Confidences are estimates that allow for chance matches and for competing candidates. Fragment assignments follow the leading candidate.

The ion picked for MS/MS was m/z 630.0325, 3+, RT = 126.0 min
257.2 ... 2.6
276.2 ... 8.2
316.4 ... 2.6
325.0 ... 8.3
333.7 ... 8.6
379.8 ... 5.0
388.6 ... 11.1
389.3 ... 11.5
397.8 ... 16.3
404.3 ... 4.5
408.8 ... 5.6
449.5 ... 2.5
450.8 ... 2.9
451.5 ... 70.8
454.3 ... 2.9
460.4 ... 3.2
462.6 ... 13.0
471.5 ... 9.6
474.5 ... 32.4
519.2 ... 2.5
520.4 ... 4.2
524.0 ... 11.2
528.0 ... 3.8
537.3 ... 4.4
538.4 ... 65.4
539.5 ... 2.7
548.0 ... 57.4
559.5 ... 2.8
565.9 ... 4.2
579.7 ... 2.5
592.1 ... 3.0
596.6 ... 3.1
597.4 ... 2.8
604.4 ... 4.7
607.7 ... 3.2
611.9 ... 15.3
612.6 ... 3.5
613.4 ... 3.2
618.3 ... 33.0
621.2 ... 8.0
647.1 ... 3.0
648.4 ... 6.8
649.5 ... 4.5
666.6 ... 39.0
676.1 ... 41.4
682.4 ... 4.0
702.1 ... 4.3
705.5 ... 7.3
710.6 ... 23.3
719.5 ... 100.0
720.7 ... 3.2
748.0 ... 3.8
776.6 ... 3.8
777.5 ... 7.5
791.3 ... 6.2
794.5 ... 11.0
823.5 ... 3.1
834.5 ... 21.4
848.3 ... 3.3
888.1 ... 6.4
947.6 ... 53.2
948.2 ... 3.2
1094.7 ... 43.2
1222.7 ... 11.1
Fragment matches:
- 451.5: y(1)
- 538.4: y(2)
- 666.6: y(3)
- 333.7: y(3) 2+
- 794.5: y(4)
- 397.8: y(4) 2+
- 471.5: y(5) 2+
- 528.0: y(6) 2+
- 604.4: b(2)
- 705.5: b(3)
- 834.5: b(4)
- 947.6: b(5)
- 474.5: b(5) 2+
- 1094.7: b(6)
- 548.0: b(6) 2+
- 1222.7: b(7)
- 611.9: b(7) 2+
- 676.1: b(8) 2+
- 719.5: b(9) 2+
- 520.4: y(2)-H2O
- 648.4: y(3)-H2O
- 776.6: y(4)-H2O
- 777.5: y(4)-NH3
- 710.6: b(9)-H2O 2+
- 539.5: y(2) 13C
Ranked matches: {"(tmtpro)-WLTELFQQSK(tmtpro)": "99%"}
Molecular formula: C76[13C]14H140N16[15N]4O23; Calculated mass: 1887.0751 Da; Error: +0.3 ppm; Backbone bonds with an ion: 8 of 9; Species: Mus musculus; Observed mass: 1887.076 Da; Specificity: one end was not made by the enzyme; Stretches of unproven order: W1-L2

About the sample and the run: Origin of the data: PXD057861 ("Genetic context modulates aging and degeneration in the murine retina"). Sample organism: Mus musculus. Digestion protease: trypsin. MS2 spectra: CID, acquired on Orbitrap Eclipse. MS2 resolution: low (0.5 m/z tolerance).